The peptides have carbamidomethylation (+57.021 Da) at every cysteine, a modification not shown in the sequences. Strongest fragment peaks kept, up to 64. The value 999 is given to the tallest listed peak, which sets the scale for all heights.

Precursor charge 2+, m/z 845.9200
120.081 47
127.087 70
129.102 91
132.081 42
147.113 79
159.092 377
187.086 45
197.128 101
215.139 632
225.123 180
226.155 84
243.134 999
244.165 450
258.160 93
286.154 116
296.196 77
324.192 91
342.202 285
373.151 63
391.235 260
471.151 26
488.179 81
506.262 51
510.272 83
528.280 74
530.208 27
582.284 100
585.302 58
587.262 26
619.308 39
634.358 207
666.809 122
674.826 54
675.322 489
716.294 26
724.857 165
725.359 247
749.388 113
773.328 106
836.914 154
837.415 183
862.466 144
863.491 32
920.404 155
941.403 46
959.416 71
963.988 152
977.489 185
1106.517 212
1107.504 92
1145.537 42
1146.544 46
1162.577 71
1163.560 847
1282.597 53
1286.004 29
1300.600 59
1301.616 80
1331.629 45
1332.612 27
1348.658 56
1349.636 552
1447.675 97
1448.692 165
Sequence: ELVWGEDLDKN[Deamidated]FPK
Match confidence: secure, 99%
Competing matches: none
Elemental formula: C78H115N17O25 | Calculated mass: 1689.8250 Da | Error: +0.3 ppm | Intensity explained: 83% | Bonds covered: 12 of 13 | Protein match: Protein-lysine methyltransferase METTL21C (METTL21C, Q5VZV1) | Species: Homo sapiens | Observed mass: 1689.825 Da | Order taken from the database: E1-L2
Peak identities:
120.081 47 imm(F)
127.087 70 ?
129.102 91 y1-H2O
132.081 42 ?
147.113 79 y1
159.092 377 imm(W)
187.086 45 ?
197.128 101 ?
215.139 632 a2
225.123 180 b2-H2O
226.155 84 y2-H2O
243.134 999 b2
244.165 450 y2
258.160 93 VW-CO internal
286.154 116 VW internal
296.196 77 ?
324.192 91 b3-H2O
342.202 285 b3
373.151 63 WGE internal
391.235 260 y3
471.151 26 ?
488.179 81 WGED internal
506.262 51 y4
510.272 83 b4-H2O
528.280 74 b4
530.208 27 ?
582.284 100 y10++
585.302 58 b5
587.262 26 ?
619.308 39 ?
634.358 207 y5
666.809 122 y11-NH3++
674.826 54 ?
675.322 489 y11++
716.294 26 ?
724.857 165 y12++
725.359 247 y12++ isotope
749.388 113 y6
773.328 106 ?
836.914 154 p-H2O++
837.415 183 p-NH3++
862.466 144 y7
863.491 32 ?
920.404 155 ?
941.403 46 ?
959.416 71 ?
963.988 152 ?
977.489 185 y8
1106.517 212 ?
1107.504 92 ?
1145.537 42 y10-H2O
1146.544 46 y10-NH3
1162.577 71 ?
1163.560 847 y10
1282.597 53 b11-H2O
1286.004 29 ?
1300.600 59 b11
1301.616 80 ?
1331.629 45 y11-H2O
1332.612 27 y11-NH3
1348.658 56 ?
1349.636 552 y11
1447.675 97 b12
1448.692 165 y12

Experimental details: Biological source: Homo sapiens. Peptides were generated by digestion with trypsin. The technique used to fragment the peptides was HCD.